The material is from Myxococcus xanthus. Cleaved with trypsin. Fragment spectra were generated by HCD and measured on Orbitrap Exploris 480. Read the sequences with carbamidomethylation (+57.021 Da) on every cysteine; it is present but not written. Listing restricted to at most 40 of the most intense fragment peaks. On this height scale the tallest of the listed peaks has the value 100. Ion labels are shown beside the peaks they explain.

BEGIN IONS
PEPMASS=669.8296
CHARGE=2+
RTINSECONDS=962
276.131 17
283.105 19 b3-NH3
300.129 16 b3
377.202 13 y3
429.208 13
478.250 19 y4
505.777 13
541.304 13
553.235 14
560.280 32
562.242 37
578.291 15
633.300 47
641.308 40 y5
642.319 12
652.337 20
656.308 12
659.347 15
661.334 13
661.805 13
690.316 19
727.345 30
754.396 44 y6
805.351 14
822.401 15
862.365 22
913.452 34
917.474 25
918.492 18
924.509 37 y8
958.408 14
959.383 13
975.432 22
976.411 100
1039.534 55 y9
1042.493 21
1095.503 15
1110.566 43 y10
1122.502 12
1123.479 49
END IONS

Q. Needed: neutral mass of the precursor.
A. 1337.645 Da, which is the difference m/z − 1.00728 multiplied by 2.

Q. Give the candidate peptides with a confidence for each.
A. NNADGLIYTTEK
Est. probability: 0.99
Likely also present: ALLESVASEHGAR, 2+, precursor 670.35. Ions: y6 656.31, y7 727.35, y9 913.45, y10 1042.49